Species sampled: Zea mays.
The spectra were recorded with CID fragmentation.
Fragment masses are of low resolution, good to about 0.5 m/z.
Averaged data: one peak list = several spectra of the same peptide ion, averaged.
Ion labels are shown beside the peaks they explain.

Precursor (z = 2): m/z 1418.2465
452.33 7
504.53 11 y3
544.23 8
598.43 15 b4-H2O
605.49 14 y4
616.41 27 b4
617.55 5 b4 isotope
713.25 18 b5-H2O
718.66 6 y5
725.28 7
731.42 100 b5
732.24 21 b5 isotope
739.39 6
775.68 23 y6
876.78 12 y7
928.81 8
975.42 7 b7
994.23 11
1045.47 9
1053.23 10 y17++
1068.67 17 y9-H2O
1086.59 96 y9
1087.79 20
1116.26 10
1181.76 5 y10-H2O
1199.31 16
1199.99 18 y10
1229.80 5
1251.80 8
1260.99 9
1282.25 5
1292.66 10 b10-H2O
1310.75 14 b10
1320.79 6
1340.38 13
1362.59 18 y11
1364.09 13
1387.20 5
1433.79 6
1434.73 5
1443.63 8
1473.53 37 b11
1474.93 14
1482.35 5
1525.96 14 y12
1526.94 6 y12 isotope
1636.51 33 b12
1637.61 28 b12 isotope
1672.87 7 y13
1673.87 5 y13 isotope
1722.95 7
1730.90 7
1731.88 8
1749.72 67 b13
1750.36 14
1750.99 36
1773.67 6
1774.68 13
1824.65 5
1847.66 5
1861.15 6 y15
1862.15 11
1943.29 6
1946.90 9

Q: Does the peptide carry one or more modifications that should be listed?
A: Yes, specifically a TMT 6/10/11-plex tag on the N-terminus and a TMT 6/10/11-plex tag on K22.

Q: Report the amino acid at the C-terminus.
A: Residue: lysine (K).

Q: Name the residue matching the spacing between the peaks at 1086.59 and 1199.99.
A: Delta = 113.40; match: leucine or isoleucine (L/I) (residue mass 113.08).

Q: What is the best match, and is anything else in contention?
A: (tmt)-SPSDDPFSTFYYLPLTGITAGK(tmt) (99%)

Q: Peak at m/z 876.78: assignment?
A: The identity of the m/z 876.78 peak is y7: the last 7 residues (TGITAGK), charge 1+.

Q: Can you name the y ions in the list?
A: y3, y4, y5, y6, y7, y9, y10, y11, y12, y13, y15 and y17.